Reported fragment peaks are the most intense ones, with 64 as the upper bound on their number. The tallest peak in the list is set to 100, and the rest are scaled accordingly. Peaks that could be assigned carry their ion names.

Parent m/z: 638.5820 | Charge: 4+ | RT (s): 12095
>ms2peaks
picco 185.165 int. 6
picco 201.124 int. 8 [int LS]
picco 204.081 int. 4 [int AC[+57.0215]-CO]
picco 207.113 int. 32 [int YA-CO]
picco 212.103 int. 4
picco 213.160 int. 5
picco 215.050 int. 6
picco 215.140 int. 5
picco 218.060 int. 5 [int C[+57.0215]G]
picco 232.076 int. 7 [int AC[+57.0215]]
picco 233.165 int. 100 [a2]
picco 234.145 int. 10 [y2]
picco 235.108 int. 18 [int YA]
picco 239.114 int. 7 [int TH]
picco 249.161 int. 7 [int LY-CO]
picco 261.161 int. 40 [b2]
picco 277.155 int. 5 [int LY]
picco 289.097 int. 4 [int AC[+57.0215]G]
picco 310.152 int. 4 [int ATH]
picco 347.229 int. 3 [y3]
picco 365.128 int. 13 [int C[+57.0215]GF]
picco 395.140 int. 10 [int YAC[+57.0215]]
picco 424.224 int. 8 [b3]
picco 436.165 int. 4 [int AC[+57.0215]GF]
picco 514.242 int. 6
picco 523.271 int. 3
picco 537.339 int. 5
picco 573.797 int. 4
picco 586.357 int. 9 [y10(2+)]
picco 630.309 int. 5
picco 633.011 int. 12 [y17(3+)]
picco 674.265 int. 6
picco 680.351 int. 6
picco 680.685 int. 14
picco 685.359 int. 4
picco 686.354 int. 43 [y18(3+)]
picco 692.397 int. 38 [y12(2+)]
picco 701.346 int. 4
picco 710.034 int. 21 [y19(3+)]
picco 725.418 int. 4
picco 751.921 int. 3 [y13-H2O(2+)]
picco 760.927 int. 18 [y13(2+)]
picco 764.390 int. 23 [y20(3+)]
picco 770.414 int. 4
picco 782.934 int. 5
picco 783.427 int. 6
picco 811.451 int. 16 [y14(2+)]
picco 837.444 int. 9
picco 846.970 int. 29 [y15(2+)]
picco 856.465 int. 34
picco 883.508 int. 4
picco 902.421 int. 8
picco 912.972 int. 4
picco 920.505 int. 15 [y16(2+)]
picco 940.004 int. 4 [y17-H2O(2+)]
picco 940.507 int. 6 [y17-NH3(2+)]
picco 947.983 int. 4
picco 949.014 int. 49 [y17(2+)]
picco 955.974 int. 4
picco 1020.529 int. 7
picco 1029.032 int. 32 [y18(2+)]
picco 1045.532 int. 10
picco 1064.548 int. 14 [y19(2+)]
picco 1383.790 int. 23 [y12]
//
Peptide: FLYAC[+57.0215]GFATHPDEELLRALLSK
Certainty: 0.99
Modified residues: carbamidomethylation on C5 | Calculated monoisotopic mass: 2550.2941 Da | Precursor mass error: +1.9 ppm | Source protein: Microsomal triglyceride transfer protein large subunit (Mttp, O08601) | Neutral mass: 2550.299 Da | Stretches of unproven order: F1-L2, P11-D12, E13-L19, S21-K22

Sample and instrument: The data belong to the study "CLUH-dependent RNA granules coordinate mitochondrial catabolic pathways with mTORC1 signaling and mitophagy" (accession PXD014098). organism=Mus musculus. Sample conditions: material: primary hepatocytes; genotype: liver-specific Cluh knockout. Enzyme used for proteolysis: trypsin. These are HCD spectra acquired on Q Exactive.